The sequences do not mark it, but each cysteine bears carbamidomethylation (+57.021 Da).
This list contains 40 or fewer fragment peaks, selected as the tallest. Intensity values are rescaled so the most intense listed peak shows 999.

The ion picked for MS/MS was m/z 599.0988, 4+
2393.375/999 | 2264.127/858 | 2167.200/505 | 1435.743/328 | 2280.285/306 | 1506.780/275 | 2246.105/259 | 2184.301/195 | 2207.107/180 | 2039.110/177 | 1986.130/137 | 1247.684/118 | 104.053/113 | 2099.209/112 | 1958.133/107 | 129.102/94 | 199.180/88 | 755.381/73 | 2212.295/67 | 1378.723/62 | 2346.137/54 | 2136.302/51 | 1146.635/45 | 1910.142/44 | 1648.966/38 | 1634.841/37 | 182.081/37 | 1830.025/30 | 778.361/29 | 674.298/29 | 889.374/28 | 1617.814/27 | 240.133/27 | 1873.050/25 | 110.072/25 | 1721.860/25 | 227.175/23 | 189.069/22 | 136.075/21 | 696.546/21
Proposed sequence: ILKNFEKLKKPRGETKGMIY [0.90]
Modifications: none
Error: -0.2 ppm
Matched intensity: 47%
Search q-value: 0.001
Protein: Proteasome activator complex subunit 1 (PSME1, Q06323)
Residues: 230-249
Species: Homo sapiens
Measured neutral mass: 2392.366 Da
Order not shown by the fragments: N4-E6, K7-M18
Peak annotations:
104.05 → immonium M
136.08 → immonium Y
182.08 → y1
199.18 → a2
227.18 → b2
1648.97 → y14
2039.11 → y17
2099.21 → b18
2167.20 → y18
2184.30 → a19
2212.30 → b19
2280.29 → y19
2393.38 → precursor
Probable co-eluting peptide: MGSNRGASQAGMTGYGRPRQIIS (4+, m/z 599.55): b2 189.07, b7 674.30, y10 1146.64, y11 1247.68, y12 1378.72, y13 1435.74, y14 1506.78, y15 1634.84, y21 2207.11, y22 2264.13

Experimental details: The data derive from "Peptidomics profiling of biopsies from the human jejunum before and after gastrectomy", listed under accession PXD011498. Taxon: Homo sapiens. The sample: material: jejunum biopsy tissue; extract: peptides, guanidine HCl homogenate, acetonitrile precipitation, HLB solid phase extraction, reduced and alkylated. Digestion enzyme: none used. Tandem mass spectra were obtained on Q Exactive.